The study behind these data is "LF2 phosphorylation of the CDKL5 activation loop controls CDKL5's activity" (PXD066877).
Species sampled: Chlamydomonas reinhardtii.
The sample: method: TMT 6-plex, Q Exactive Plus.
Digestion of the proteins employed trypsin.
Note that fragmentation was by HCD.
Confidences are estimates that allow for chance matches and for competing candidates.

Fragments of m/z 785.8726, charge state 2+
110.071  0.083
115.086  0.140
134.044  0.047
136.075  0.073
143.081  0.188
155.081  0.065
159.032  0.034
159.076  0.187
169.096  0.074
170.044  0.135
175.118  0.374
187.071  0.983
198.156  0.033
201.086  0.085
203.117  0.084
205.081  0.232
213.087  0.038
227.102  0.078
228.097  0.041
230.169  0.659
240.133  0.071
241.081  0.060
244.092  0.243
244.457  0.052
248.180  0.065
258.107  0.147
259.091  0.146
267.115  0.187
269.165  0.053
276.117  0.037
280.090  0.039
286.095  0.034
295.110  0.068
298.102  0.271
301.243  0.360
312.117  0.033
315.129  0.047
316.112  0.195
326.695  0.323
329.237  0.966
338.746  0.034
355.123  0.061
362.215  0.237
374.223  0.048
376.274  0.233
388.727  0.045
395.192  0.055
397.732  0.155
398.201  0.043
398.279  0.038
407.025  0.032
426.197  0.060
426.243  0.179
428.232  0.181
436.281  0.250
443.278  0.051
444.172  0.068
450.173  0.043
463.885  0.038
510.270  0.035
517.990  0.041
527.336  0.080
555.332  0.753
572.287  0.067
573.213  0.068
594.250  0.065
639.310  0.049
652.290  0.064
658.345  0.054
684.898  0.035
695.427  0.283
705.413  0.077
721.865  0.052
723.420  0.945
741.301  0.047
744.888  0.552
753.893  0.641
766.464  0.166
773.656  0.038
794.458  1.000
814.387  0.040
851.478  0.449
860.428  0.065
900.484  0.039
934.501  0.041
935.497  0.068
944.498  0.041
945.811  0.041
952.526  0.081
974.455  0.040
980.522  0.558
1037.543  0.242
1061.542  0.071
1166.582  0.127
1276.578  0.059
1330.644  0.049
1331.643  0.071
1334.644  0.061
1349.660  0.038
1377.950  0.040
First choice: [TMT6plex]-VPEPAAGEGEEAAD
Conf.: very high
Other contenders: none found
Elemental formula: C63[13C]4H104N15[15N]O27; Monoisotopic mass: 1569.7361 Da; Precursor error: -3.5 ppm; Matched intensity: 61%; Bond coverage: 11 of 13; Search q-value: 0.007
Peak annotations:
- int AA-CO, 115.09
- y1, 134.04
- int AA, 143.08
- int PA, 169.10
- y2-H2O, 187.07
- int EA, 201.09
- y2, 205.08
- int PE, 227.10
- tag ion, 230.17
- int PAA, 240.13
- int EE-H2O, 241.08
- int GEG, 244.09
- y3-H2O, 258.11
- int EE, 259.09
- y3, 276.12
- int EGE-H2O, 298.10
- a1, 301.24
- int AGEG, 315.13
- int EGE, 316.11
- b1, 329.24
- int PEPA, 395.19
- int PAAGE, 426.20
- a3, 527.34
- b3, 555.33
- y6-H2O, 573.21
- a5, 695.43
- b5-H2O, 705.41
- b5, 723.42
- a6, 766.46
- b6, 794.46
- b7, 851.48
- a8, 952.53
- b8, 980.52
- b9, 1037.54
- b10, 1166.58